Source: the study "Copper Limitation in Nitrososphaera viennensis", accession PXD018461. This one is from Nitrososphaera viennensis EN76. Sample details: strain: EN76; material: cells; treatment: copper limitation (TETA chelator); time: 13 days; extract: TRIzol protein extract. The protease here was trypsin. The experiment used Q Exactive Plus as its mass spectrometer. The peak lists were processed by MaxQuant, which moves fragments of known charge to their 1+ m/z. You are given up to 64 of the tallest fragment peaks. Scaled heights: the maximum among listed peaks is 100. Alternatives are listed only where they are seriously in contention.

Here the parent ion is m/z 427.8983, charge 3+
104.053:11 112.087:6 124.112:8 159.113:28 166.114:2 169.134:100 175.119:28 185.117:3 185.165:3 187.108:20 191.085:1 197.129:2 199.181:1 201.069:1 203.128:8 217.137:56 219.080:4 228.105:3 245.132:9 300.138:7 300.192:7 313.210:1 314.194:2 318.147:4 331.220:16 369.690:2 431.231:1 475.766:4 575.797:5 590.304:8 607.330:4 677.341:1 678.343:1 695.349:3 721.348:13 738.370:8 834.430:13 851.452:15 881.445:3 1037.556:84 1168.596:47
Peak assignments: 175.119 (y_1 +R), 331.220 (y_2 +R), 166.114 (y_2++), 607.330 (y_4 +FE), 738.370 (y_5 +M), 369.690 (y_5++), 851.452 (y_6 +I), 475.766 (y_7++ +V), 1037.556 (y_8 +S), 1168.596 (y_9 +M), 245.132 (b_2 +LM), 431.231 (b_4 +SV), 313.210 (y_2-H2O), 314.194 (y_2-NH3), 590.304 (y_4-NH3), 721.348 (y_5-NH3), 834.430 (y_6-NH3), 575.797 (y_9-H2O++), 217.137 (a_2), 159.113 (internal SV-CO), 187.108 (internal SV), 191.085 (internal MS-CO), 201.069 (internal MS-H2O), 219.080 (internal MS), 300.138 (internal MSV-H2O), 300.192 (internal SVI), 318.147 (internal MSV), 104.053 (imm. M), 112.087 (imm. R-NH3)
Ranked matches: {"LMSVIMFERR": "99%"}
PTMs: none
Formula: C56H96N16O14S2
Calculated mass: 1280.6733 Da
Matched intensity: 75%
Backbone bonds with an ion: 8 of 9
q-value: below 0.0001
Protein match: Proteasome subunit beta (psmB1, A0A060HGL0)
Location: 90-99
Organism: Nitrososphaera viennensis
Neutral mass: 1280.673 Da